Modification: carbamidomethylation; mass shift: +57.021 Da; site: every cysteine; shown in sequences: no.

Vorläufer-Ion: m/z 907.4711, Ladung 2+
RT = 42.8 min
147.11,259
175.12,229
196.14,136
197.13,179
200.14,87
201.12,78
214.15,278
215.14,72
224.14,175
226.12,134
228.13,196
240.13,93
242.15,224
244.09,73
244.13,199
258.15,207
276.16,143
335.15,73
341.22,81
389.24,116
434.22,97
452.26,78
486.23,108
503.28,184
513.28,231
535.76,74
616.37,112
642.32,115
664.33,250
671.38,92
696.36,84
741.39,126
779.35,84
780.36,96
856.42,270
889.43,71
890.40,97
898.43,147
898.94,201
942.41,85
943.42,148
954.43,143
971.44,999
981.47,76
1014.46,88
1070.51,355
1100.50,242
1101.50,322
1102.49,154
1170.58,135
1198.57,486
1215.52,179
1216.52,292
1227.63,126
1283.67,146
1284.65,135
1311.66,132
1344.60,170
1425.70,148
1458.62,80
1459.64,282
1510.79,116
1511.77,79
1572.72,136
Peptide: RLQDEVDDVQLNLEK - confident
PTMs: none; Theoretical neutral mass: 1812.9218 Da; Precursor error: +3.2 ppm; Intensity explained: 49%; Backbone bonds with an ion: 11 of 14
Assigned peaks: 971.44 -> b8; 1198.57 -> b10; 1070.51 -> b9; 214.15 -> int. LQ-CO; 856.42 -> b7; 147.11 -> y1; 513.28 -> b4; 242.15 -> int. LQ; 258.15 -> y2-H2O; 228.13 -> int. VQ; 503.28 -> y4; 1425.70 -> b12; 1283.67 -> a11; 276.16 -> y2; 954.43 -> b8-NH3; 1170.58 -> a10; 1311.66 -> b11; 741.39 -> b6; 389.24 -> y3; 642.32 -> b5; 616.37 -> y5; 200.14 -> int. VQ-CO; 341.22 -> int. VQL; 535.76 -> b9 2+; 244.09 -> int. QD

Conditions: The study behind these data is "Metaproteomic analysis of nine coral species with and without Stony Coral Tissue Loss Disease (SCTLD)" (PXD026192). Experimental condition: organism: Meandrina meandrites; material: coral nubbin (tissue with skeleton). The protease used was trypsin. MS/MS acquired on Orbitrap Fusion Lumos.